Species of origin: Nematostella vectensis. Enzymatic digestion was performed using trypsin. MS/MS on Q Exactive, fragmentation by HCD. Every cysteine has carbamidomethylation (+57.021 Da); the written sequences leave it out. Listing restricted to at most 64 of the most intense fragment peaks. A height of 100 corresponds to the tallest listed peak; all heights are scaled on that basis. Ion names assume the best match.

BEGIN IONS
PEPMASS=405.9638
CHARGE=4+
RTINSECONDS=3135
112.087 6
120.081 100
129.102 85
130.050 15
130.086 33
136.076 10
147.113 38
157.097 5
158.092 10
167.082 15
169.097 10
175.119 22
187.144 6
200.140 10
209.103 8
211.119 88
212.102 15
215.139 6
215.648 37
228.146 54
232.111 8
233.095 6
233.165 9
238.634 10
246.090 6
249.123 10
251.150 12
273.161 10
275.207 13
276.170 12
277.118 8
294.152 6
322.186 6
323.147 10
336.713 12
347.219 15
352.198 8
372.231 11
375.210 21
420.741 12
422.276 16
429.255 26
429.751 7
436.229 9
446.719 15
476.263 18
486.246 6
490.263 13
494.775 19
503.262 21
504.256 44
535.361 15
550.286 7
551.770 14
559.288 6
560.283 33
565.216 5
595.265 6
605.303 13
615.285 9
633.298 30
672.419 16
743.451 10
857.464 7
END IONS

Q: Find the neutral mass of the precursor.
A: From (m/z − 1.00728) × 4 we get 1619.826 Da.

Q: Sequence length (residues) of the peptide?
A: 13 residues long.

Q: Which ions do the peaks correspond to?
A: 147.113 y_1+ +K | 275.207 y_2+ +K | 422.276 y_3+ +F | 535.361 y_4+ +L | 672.419 y_5+ +H | 336.713 y_5++ | 743.451 y_6+ +A | 372.231 y_6++ | 429.255 y_7++ +N | 494.775 y_8++ +M | 559.288 y_9++ +E | 228.146 b_2+ +AR | 375.210 b_3+ +F | 504.256 b_4+ +E | 633.298 b_5+ +E | 129.102 y_1-H2O+ | 130.086 y_1-NH3+ | 420.741 y_7-NH3++ | 550.286 y_9-H2O++ | 211.119 b_2-NH3+ | 486.246 b_4-H2O+ | 615.285 b_5-H2O+ | 347.219 a_3+ | 476.263 a_4+ | 605.303 a_5+ | 209.103 int AH | 246.090 int MN | 249.123 int FE-CO | 251.150 int HL | 276.170 int FK | 277.118 int FE | 322.186 int AHL | 323.147 int NAH | 436.229 int NAHL | 112.087 imm(R-NH3) | 120.081 imm(F)

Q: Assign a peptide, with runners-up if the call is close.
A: ARFEEMNAHLFKK - 99%

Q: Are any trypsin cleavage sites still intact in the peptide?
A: missed=2; after R2 and K12.